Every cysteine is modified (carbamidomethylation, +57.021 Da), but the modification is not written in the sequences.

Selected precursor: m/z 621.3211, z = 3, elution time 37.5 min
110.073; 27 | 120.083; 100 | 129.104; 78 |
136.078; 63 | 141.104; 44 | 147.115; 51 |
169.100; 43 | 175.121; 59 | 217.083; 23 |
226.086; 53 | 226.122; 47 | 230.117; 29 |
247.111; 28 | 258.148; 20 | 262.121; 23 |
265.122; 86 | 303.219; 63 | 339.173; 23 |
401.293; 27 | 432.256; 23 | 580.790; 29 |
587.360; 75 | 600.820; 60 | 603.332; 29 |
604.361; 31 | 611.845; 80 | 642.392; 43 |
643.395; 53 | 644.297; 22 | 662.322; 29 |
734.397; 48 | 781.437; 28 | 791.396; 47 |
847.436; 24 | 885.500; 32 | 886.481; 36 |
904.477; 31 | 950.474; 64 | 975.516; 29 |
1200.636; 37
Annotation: y_2 303.22 | Y immonium 136.08 | y_10²⁺ 600.82 | y_1 175.12 | y_6 791.40 | a_2 141.10 | b_2 169.10 | y_10 1200.64 | y_7 904.48 | b_6 662.32 | y_8 975.52 | y_14²⁺ 847.44
Call: PATQTYPQALNCVDKR (confidence 99%)
Chemical formula: C79H128N24O26S
Monoisotopic mass: 1860.9152 Da
Precursor mass error: +14.1 ppm
Bond coverage: 7 of 15
Protein match: Aspartate-semialdehyde dehydrogenase (asd, A0A1D2LWF2)
Location: 284-299
Termini: one end was not made by the enzyme

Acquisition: Recorded for this sample: material: bacterial cells; medium: meat simulation medium; time: exponential growth phase. Digestion of the proteins employed trypsin. Data were collected with HCD fragmentation on Q Exactive HF-X.